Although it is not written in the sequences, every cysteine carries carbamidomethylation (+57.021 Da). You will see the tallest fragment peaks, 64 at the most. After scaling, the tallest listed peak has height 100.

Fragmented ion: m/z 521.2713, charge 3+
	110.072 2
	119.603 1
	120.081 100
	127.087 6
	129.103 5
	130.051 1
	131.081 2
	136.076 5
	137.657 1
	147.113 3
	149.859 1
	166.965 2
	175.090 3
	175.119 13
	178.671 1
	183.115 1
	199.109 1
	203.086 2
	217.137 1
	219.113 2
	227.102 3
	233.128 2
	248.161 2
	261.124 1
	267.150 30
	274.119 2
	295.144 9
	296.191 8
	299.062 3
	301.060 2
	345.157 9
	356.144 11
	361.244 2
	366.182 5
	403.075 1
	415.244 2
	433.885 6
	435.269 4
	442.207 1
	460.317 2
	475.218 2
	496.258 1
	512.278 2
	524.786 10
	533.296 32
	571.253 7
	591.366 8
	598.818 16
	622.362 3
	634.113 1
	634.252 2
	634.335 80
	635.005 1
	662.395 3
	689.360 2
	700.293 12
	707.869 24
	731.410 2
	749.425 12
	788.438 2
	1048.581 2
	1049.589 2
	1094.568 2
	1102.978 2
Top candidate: FFAMPYVDRFIR
Match confidence: 99%
Also possible: -
Chemical formula: C76H108N18O16S
Calculated mass: 1560.7911 Da
Error: +0.6 ppm
Explained intensity: 71%
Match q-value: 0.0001
Measured neutral mass: 1560.792 Da
Order not shown by the fragments: P5-D8, F10-I11
Annotation:
120.081	immonium F
136.076	immonium Y
175.090	int. AM-CO
175.119	y1
203.086	int. AM
219.113	int. FA
233.128	int. PY-CO
261.124	int. PY
267.150	a2
295.144	b2
296.191	y4(2+)
366.182	b3
435.269	y3
475.218	int. PYVD
524.786	y8-NH3(2+)
533.296	y8(2+)
598.818	y9(2+)
634.335	y10(2+)
707.869	y11(2+)
788.438	y6-NH3

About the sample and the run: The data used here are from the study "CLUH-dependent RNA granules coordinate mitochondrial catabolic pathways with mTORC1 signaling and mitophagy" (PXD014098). The sample was taken from Mus musculus. The sample: material: primary hepatocytes; genotype: liver-specific Cluh knockout. Proteins were digested with trypsin. The instrument in this experiment was Q Exactive; ions were fragmented by HCD.